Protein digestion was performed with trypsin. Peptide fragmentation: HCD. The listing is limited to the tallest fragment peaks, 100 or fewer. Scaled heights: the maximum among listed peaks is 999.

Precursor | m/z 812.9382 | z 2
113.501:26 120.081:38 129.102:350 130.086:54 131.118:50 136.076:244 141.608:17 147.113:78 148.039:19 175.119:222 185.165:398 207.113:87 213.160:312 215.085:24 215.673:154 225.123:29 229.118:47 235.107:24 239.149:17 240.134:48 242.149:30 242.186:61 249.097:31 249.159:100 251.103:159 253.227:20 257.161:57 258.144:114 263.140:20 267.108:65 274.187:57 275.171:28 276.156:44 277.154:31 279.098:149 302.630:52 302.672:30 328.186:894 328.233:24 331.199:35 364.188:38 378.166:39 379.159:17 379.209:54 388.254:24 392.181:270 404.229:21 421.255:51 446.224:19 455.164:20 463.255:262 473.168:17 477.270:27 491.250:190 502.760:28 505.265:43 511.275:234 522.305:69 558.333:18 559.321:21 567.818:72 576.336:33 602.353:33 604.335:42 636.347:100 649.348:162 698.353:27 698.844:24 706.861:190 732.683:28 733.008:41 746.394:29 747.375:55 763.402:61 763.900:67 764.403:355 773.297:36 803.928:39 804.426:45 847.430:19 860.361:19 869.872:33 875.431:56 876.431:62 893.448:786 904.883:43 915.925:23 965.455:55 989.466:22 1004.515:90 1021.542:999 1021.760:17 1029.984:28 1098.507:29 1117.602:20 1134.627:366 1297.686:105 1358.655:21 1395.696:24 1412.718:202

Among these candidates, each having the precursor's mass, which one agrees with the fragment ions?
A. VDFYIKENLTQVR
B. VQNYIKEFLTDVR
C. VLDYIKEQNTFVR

Option C, VLDYIKEQNTFVR.

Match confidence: 0.99
Peak assignments: 175.119 y1 | 274.187 y2 | 421.255 y3 | 522.305 y4 | 636.347 y5 | 764.403 y6 | 893.448 y7 | 1021.542 y8 | 511.275 y8²⁺ | 1134.627 y9 | 567.818 y9²⁺ | 1297.686 y10 | 649.348 y10²⁺ | 1412.718 y11 | 706.861 y11²⁺ | 763.402 y12²⁺ | 213.160 b2 | 328.186 b3 | 491.250 b4 | 604.335 b5 | 257.161 y2-NH3 | 404.229 y3-NH3 | 746.394 y6-H2O | 747.375 y6-NH3 | 875.431 y7-H2O | 1004.515 y8-NH3 | 502.760 y8-NH3²⁺ | 1117.602 y9-NH3 | 1395.696 y11-NH3 | 698.353 y11-NH3²⁺ | 185.165 a2 | 463.255 a4 | 576.336 a5 | 803.928 precursor-H2O²⁺ | 804.426 precursor-NH3²⁺ | 229.118 internal-LD | 240.134 internal-KE-H2O | 242.186 internal-IK | 249.159 internal-YI-CO | 251.103 internal-DY-CO | 258.144 internal-KE | 277.154 internal-YI | 279.098 internal-DY | 392.181 internal-LDY | 505.265 internal-LDYI | 120.081 F immonium | 136.076 Y immonium | 763.900 y12²⁺ M+1 | 876.431 y7-H2O M+1